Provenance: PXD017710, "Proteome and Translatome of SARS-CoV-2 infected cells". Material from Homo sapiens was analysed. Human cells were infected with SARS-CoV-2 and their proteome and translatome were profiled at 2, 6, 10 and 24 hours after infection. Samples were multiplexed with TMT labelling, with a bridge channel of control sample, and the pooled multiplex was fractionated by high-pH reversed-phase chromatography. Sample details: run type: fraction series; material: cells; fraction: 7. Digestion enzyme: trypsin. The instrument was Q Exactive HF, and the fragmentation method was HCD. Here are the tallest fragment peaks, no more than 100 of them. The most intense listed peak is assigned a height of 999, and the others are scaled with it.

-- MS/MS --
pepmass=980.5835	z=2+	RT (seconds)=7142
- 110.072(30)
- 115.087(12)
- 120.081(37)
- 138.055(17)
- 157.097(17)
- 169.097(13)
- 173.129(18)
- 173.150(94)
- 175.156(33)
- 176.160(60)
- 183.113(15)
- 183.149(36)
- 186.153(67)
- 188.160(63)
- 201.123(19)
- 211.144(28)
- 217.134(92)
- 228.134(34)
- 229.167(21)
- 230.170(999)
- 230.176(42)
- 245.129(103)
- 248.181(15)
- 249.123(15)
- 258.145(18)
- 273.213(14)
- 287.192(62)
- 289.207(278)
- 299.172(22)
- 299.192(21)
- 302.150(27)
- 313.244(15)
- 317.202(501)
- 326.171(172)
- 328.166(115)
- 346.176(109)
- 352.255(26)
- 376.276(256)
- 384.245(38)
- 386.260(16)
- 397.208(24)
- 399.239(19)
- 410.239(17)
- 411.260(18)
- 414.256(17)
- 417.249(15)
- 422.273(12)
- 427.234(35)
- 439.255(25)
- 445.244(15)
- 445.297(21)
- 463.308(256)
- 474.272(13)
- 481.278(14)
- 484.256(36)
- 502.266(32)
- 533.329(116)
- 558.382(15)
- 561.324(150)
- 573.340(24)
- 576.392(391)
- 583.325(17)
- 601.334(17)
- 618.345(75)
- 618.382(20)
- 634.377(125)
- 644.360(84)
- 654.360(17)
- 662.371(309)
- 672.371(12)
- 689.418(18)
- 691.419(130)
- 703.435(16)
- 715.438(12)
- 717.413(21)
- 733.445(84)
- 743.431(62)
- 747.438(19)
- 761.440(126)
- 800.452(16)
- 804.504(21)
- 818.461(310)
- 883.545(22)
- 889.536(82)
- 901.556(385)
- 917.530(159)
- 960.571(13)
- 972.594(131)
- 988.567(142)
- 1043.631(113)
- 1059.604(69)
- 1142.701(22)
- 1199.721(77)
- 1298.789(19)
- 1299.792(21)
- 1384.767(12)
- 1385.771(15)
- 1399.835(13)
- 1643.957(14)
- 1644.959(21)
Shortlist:
1. (tmt)-SPFTVGVAAPLDLSK(tmt), probability 99%
Modified residues: a TMT 6/10/11-plex tag on the N-terminus and a TMT 6/10/11-plex tag on K15 | Chemical formula: C85[13C]8H152N18[15N]2O25 | Monoisotopic mass: 1959.1447 Da | Explained intensity: 86% | Cleavages seen: 14 of 14 | Protein: Filamin-B (FLNB, O75369) | Protein positions: 932-946 | Residues whose order the peaks leave open: none
Fragment annotation:
- 230.170: cleaved tag
- 317.202: b1
- 576.392: y3
- 901.556: y6
- 818.461: b6
- 662.371: b4
- 289.207: a1
- 463.308: y2
- 376.276: y1
- 326.171: PLD internal
- 917.530: b7
- 561.324: b3
- 988.567: b8
- 972.594: y7
- 691.419: y4
- 761.440: b5
- 634.377: a4
- 533.329: a3
- 328.166: PFT-H2O internal
- 1043.631: y8
- 346.176: PFT internal
- 245.129: PF internal
- 217.134: PF-CO internal
- 733.445: a5
- 644.360: b4-H2O
- 889.536: a7
- 1199.721: y10
- 1059.604: b9
- 743.431: b5-H2O
- 120.081: Imm-F
- 183.149: PL-CO internal
- 228.134: GVA internal
- 502.266: PFTVG internal
- 211.144: PL internal
- 439.255: PLDL internal
- 397.208: APLD internal
- 883.545: y6-H2O
- 1142.701: y9
- 299.172: GVAA internal
- 1299.792: y11+i
- 445.297: y2-H2O
- 1644.959: y14+i
- 804.504: y5
- 1298.789: y11
- 201.123: TV internal
- 258.145: TVG internal
- 173.129: TV-CO internal
- 601.334: PFTVGV internal
- 414.256: b2
- 157.097: VG internal
- 800.452: b6-H2O
- 386.260: a2
- 249.123: FT internal
- 183.113: TV-H2O internal
- 558.382: y3-H2O
- 1385.771: b12+i
- 445.244: PFTV internal
- 1643.957: y14
- 169.097: AP internal
- 960.571: a8
- 1399.835: y12
- 1384.767: b12